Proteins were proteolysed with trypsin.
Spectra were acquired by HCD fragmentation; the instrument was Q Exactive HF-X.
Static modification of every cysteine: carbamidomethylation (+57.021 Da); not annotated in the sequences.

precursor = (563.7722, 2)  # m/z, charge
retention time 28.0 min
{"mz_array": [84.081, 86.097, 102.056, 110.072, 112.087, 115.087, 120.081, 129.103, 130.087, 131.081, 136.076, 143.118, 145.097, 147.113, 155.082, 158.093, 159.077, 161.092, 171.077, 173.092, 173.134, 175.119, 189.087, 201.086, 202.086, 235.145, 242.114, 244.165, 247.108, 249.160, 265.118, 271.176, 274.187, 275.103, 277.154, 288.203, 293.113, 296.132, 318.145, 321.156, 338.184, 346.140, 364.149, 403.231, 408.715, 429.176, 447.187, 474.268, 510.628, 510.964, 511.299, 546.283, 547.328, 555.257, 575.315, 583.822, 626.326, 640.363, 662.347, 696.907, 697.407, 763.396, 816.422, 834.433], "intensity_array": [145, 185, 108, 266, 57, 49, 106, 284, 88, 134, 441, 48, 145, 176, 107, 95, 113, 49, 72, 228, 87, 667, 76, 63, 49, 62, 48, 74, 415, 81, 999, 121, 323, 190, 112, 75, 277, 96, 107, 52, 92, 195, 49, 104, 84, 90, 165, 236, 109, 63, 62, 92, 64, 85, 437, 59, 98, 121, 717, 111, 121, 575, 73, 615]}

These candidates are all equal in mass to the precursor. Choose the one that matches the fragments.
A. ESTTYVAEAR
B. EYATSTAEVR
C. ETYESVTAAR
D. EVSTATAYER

Candidate B, EYATSTAEVR.

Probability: 0.99
Peak assignments:
175.12 y1
274.19 y2
403.23 y3
474.27 y4
575.32 y5
662.35 y6
763.40 y7
834.43 y8
293.11 b2
364.15 b3
158.09 y1-NH3
816.42 y8-H2O
408.72 y8-H2O++
275.10 b2-H2O
346.14 b3-H2O
447.19 b4-H2O
102.06 a1
265.12 a2
555.26 parent-NH3++
145.10 int AT-CO
155.08 int AT-H2O
161.09 int TS-CO
171.08 int TS-H2O
173.09 int AT
189.09 int TS
201.09 int AE
112.09 immonium R-NH3
136.08 immonium Y